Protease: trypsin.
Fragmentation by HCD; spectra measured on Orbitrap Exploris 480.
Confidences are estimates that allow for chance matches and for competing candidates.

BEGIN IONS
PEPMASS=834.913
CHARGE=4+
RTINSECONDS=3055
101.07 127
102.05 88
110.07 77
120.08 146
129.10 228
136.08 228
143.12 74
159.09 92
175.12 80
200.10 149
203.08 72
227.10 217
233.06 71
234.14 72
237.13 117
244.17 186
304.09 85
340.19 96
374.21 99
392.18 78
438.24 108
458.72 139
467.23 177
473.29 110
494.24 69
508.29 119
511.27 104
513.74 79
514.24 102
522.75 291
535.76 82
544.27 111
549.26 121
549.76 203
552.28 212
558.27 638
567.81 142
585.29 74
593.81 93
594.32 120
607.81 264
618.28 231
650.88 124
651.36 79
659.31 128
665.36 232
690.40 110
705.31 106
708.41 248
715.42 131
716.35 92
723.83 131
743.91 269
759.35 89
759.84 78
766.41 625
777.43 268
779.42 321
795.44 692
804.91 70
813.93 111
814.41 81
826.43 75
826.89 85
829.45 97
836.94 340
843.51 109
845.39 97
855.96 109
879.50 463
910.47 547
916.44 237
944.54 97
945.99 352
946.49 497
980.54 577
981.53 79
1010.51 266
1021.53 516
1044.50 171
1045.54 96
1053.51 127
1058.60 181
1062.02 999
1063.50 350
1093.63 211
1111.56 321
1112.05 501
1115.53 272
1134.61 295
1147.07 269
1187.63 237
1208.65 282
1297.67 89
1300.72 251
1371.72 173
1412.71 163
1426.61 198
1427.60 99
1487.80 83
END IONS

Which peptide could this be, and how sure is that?
KKTNDEEAQAVCEAFDAWLENTKEIVQAR
Confidence in the match: very strong

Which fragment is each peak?
101.07,Q immonium
102.05,E immonium
120.08,F immonium
129.10,b2²⁺
159.09,W immonium
175.12,y1
200.10,internal AQ
203.08,internal VC
233.06,internal CE
304.09,internal CEA
374.21,y3
458.72,b8²⁺
473.29,y4
513.74,b9-H2O²⁺
514.24,b9-NH3²⁺
522.75,b9²⁺
549.26,b10-H2O²⁺
549.76,b10-NH3²⁺
558.27,b10²⁺
594.32,y10²⁺
607.81,b11²⁺
650.88,y11²⁺
659.31,b12²⁺
715.42,y6
716.35,b6
723.83,b13²⁺
743.91,y12²⁺
759.35,b14²⁺
779.42,y13²⁺
836.94,y14²⁺
843.51,y7
845.39,b7
910.47,y15²⁺
916.44,b8
944.54,y8
945.99,y16²⁺
946.49,y16²⁺ 13C
1010.51,y17²⁺
1044.50,b9
1053.51,y18-NH3²⁺
1058.60,y9
1062.02,y18²⁺
1111.56,y19²⁺
1115.53,b10
1147.07,y20²⁺
1187.63,y10
1300.72,y11
Likely co-fragmented peptide: HVSIASLSPELYDLTITINGFSK (3+, m/z 835.78): y2 234.14, b2 237.13, y4 438.24, b5 508.29, y5 552.28, y6 665.36, b7 708.41, y7 766.41, b8 795.44, y8 879.50, y9 980.54, b10 1021.53, y10 1093.63, b11 1134.61, y11 1208.65, y12 1371.72, b13 1412.71